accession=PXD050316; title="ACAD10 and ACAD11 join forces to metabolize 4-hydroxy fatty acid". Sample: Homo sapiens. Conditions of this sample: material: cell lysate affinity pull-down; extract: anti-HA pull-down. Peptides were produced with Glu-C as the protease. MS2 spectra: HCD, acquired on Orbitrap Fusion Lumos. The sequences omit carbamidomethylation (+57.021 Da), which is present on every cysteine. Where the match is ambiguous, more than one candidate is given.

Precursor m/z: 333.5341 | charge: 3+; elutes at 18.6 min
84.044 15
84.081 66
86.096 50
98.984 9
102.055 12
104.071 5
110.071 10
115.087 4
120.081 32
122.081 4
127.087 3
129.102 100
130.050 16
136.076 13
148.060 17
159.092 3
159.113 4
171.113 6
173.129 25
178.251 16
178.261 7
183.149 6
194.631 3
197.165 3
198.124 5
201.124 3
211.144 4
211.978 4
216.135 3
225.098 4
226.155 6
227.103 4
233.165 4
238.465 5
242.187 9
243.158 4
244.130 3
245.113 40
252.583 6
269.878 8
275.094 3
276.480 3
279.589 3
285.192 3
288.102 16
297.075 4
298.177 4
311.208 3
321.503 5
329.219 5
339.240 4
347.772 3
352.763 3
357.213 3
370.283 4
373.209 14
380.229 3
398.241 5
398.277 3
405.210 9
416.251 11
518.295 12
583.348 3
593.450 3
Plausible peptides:
#1 SLKSPLKPE, 0.99
Modifications: none
Elemental formula: C45H79N11O14
Precursor error: -0.3 ppm
Intensity explained: 44%
Source protein: Poly [ADP-ribose] polymerase 2 (PARP2, Q9UGN5)
Position in protein: 223-231
Precursor neutral mass: 997.580 Da
Labelled peaks:
84.044 15 E-H2O immonium
84.081 66 K-NH3 immonium
86.096 50 L/I immonium
98.984 9 none
102.055 12 E immonium
104.071 5 none
110.071 10 none
115.087 4 none
120.081 32 none
122.081 4 none
127.087 3 none
129.102 100 none
130.050 16 y1-H2O
136.076 13 none
148.060 17 y1
159.092 3 none
159.113 4 none
171.113 6 none
173.129 25 a2
178.251 16 none
178.261 7 none
183.149 6 none
194.631 3 none
197.165 3 none
198.124 5 none
201.124 3 b2
211.144 4 none
211.978 4 none
216.135 3 none
225.098 4 none
226.155 6 none
227.103 4 y2-H2O
233.165 4 none
238.465 5 none
242.187 9 none
243.158 4 none
244.130 3 none
245.113 40 y2
252.583 6 none
269.878 8 none
275.094 3 none
276.480 3 none
279.589 3 none
285.192 3 none
288.102 16 none
297.075 4 none
298.177 4 SPL internal
311.208 3 b3-H2O
321.503 5 none
329.219 5 b3
339.240 4 PLK internal
347.772 3 none
352.763 3 none
357.213 3 none
370.283 4 none
373.209 14 y3
380.229 3 none
398.241 5 b4-H2O
398.277 3 none
405.210 9 none
416.251 11 b4
518.295 12 none
583.348 3 y5
593.450 3 none